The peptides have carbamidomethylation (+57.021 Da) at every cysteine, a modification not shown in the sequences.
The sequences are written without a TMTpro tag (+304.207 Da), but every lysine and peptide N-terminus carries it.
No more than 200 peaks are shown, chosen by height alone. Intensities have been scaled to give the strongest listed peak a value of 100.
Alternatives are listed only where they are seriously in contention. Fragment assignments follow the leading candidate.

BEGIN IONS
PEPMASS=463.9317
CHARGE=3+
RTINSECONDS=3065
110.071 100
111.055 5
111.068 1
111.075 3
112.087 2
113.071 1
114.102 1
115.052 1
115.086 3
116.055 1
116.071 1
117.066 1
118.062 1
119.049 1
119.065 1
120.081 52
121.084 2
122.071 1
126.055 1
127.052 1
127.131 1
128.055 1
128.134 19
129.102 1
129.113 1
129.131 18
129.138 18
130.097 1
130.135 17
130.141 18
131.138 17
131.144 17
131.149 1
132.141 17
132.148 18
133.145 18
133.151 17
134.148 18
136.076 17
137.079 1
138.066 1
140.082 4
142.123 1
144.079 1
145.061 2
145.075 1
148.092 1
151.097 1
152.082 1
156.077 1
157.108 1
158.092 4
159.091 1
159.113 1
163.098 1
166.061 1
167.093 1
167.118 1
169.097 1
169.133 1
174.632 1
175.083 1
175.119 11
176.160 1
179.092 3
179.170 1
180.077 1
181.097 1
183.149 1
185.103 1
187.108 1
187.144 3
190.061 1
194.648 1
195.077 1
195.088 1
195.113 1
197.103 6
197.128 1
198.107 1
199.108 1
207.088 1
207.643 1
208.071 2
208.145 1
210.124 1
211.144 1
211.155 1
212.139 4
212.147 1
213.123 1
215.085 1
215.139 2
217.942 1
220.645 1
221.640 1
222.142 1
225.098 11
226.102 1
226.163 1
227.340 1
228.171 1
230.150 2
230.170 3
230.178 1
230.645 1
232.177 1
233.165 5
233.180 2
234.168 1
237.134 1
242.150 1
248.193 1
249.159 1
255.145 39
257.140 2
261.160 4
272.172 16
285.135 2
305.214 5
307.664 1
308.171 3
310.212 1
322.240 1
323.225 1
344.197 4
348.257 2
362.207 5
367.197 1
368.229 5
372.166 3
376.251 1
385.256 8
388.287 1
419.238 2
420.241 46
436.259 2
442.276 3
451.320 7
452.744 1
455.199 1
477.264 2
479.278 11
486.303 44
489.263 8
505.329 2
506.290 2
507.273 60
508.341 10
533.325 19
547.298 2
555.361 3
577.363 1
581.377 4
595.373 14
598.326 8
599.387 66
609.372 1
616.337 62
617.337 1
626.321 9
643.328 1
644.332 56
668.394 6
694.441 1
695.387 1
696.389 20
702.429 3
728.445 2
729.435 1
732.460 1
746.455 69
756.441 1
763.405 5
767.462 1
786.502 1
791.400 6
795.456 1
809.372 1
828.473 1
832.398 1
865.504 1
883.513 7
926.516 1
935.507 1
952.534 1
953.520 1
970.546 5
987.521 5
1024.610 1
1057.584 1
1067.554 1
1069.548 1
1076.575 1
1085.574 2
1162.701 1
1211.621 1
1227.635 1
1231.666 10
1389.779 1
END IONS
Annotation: 175.12 = y1 +R, 272.17 = y2 +P, 385.26 = y3 +L, 486.30 = y4 +T, 599.39 = y5 +L, 746.46 = y6 +F, 883.51 = y7 +H, 970.55 = y8 +S, 420.24 = b1 +D, 507.27 = b2 +S, 644.33 = b3 +H, 791.40 = b4 +F, 452.74 = b5 2+ +L, 157.11 = y1-H2O, 158.09 = y1-NH3, 255.15 = y2-NH3, 368.23 = y3-NH3, 581.38 = y5-H2O, 728.45 = y6-H2O, 729.44 = y6-NH3, 865.50 = y7-H2O, 952.53 = y8-H2O, 953.52 = y8-NH3, 477.26 = y8-NH3 2+, 489.26 = b2-H2O, 626.32 = b3-H2O, 987.52 = b6-H2O, 479.28 = a2, 616.34 = a3, 763.41 = a4, 1389.78 = precursor, 183.15 = LP-CO internal, 187.14 = LT-CO internal, 197.10 = SH-CO internal, 197.13 = LT-H2O internal, 207.09 = SH-H2O internal, 211.14 = LP internal, 215.14 = LT internal, 225.10 = SH internal, 233.17 = FL-CO internal, 257.14 = HF-CO internal, 261.16 = FL internal, 285.14 = HF internal, 344.20 = FLT-H2O internal, 362.21 = FLT internal, 372.17 = SHF internal, 110.07 = H immonium, 112.09 = R-NH3 immonium, 120.08 = F immonium, 129.11 = R immonium, 305.21 = cleaved tag, 127.13 = reporter ion, 128.13 = reporter ion, 129.13 = reporter ion, 129.14 = reporter ion, 130.14 = reporter ion, 130.14 = reporter ion, 131.14 = reporter ion, 131.14 = reporter ion, 131.15 = reporter ion, 132.14 = reporter ion, 132.15 = reporter ion, 133.15 = reporter ion, 133.15 = reporter ion, 134.15 = reporter ion, 111.08 = H immonium isotope, 121.08 = F immonium isotope, 198.11 = SH-CO internal isotope, 226.10 = SH internal isotope, 234.17 = FL-CO internal isotope, 617.34 = a3 isotope
Candidate peptides:
  DSHFLTLPR	99%
Mods: only the fixed ones; Chemical formula: C57[13C]7H101N15[15N]2O17; Mass error: -0.3 ppm; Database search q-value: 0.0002; Organism: Rattus norvegicus; Residues the ladder does not order: none

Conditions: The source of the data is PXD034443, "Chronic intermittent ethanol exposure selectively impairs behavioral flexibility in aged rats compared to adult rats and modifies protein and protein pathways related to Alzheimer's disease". In terms of species, the sample is from Rattus norvegicus. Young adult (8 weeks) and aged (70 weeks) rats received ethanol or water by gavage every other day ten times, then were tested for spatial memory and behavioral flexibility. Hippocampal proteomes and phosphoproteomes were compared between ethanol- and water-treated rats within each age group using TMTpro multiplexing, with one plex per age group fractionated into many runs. The sample: material: hippocampus; time: aged (70 weeks old at start); tmt mix: ethanol gavage and water gavage rats; fraction: 17. Protease: trypsin. The spectra were recorded on Q Exactive HF.